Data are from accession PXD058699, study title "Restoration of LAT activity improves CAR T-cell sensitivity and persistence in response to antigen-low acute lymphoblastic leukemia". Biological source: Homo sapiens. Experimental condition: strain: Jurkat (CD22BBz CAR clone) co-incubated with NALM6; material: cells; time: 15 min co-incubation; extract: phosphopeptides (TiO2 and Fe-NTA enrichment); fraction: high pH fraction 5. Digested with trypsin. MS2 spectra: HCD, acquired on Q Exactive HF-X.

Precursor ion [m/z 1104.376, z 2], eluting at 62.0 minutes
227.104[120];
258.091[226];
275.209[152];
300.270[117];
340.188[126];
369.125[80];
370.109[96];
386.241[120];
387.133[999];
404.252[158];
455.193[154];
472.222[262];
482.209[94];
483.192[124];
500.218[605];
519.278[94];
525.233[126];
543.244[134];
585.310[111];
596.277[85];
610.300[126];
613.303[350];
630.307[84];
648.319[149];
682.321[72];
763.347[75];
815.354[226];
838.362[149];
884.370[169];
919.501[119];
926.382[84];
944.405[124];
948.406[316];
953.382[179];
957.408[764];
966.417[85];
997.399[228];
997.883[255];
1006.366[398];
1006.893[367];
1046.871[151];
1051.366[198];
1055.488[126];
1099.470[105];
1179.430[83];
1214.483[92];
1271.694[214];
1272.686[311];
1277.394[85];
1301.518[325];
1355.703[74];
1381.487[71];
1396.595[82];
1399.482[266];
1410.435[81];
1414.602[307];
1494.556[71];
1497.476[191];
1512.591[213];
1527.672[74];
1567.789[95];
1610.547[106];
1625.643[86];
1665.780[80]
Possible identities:
#1 C(+57.02)PEILSDES(+79.97)S(+79.97)S(+79.97)DEDEKK, probability 0.98
Molecular formula: C78H129N20O46P3S
Theoretical neutral mass: 2206.7303 Da
Bond coverage: 11 of 16
Protein match: Protein DEK (DEK, P35659)
Species: Homo sapiens
Neutral mass: 2206.737 Da
Annotation: 387.13 [b3]; 500.22 [b4]; 613.30 [b5]; 472.22 [a4]; 258.09 [b2]; 815.35 [b7]; 1497.48 [y12-H3PO4]; 404.25 [y3]; 275.21 [y2]; 648.32 [y5]; 340.19 [PEI internal]; 944.41 [b8]; 386.24 [y3-H2O]; 585.31 [a5]; 1610.55 [y13-H3PO4]; 482.21 [b4-H2O]; 519.28 [y4]; 630.31 [y5-H2O]; 1410.44 [y11-H3PO4]; 369.13 [b3-H2O]; 763.35 [y6]; 682.32 [b6-H2O]